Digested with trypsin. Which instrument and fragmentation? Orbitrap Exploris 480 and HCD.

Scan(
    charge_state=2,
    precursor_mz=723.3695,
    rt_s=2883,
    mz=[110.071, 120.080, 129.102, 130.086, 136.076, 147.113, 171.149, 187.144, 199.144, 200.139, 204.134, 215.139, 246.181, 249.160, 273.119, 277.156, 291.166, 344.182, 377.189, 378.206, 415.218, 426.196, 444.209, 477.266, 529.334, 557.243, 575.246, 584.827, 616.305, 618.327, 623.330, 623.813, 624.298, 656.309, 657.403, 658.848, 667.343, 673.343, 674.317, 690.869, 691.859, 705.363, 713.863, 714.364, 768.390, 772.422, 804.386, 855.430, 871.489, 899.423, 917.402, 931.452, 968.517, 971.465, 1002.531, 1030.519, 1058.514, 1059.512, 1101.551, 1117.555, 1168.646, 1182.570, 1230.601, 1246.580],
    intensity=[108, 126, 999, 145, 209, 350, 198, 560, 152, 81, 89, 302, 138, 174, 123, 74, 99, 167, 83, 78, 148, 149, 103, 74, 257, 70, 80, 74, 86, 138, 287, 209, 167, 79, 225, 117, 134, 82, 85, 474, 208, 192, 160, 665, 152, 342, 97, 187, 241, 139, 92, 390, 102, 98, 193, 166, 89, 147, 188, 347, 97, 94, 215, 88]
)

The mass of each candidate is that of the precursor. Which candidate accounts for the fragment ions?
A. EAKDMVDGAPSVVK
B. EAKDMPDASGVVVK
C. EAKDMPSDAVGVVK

Answer: A
Matches (b and y ions) = 13 for A, 9 for B and 9 for C.

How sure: high
Fragment assignments: y1 (147.113); y2 (246.181); y5 (529.334); y8 (772.422); y9 (871.489); y10 (1002.531); y11 (1117.555); y12^2 (623.330); y13^2 (658.848); b4 (444.209); b5 (575.246); b6 (674.317); b9 (917.402); y1-H2O (129.102); y1-NH3 (130.086); b4-H2O (426.196); b5-H2O (557.243); b6-H2O (656.309); parent-H2O^2 (714.364)
Probably co-isolated: TLEAVYTGYKGDK, charge 2, m/z 722.87; its peaks: b2 (215.139); b3 (344.182); b4 (415.218); y6 (667.343); y7 (768.390); y8 (931.452); y9 (1030.519); y10 (1101.551); y11 (1230.601)